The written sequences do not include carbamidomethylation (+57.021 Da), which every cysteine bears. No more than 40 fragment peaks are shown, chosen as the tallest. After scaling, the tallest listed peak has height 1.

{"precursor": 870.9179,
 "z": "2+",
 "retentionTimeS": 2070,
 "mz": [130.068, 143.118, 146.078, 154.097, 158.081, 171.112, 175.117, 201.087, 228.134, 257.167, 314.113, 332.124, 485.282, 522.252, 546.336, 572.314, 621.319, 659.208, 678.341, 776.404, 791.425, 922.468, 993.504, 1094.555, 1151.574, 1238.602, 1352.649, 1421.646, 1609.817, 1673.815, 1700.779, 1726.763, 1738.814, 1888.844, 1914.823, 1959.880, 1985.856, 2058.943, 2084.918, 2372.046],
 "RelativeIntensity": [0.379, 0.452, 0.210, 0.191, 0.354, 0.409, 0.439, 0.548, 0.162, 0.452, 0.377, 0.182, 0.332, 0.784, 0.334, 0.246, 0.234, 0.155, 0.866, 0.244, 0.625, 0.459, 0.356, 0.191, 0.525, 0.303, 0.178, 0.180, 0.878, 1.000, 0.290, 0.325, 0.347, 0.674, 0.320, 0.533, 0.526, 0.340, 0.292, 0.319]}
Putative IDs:
- AVMSNSGTAMLGVGSSSGK (confidence 0.99)
Mods: none | Formula: C69H121N21O27S2 | Theoretical neutral mass: 1739.8182 Da | Mass error: +1.7 ppm | Matched intensity: 34% | Backbone bonds with an ion: 11 of 18 | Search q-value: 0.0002 | Measured neutral mass: 1739.821 Da
Assigned peaks: [(143.118, "a2"), (171.112, "b2"), (522.252, "y6"), (621.319, "y7"), (678.341, "y8"), (791.425, "y9"), (922.468, "y10"), (993.504, "y11"), (1094.555, "y12"), (1151.574, "y13"), (1238.602, "y14"), (1352.649, "y15")]

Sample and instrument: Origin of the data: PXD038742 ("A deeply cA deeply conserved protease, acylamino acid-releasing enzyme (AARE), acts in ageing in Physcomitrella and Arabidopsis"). The study examines the role of acylamino acid-releasing enzymes (AARE), proteases acting on oxidized proteins, in plant ageing in the moss Physcomitrella and in Arabidopsis. Proteomics here covers immunoprecipitations of Citrine-tagged PpAARE isoforms from Physcomitrella protonema to identify the tagged protein and its interaction partners, including other AARE isoforms. Sample conditions: organism: Physcomitrella patens. Protein digestion was performed with trypsin. The measurements were made on Q Exactive.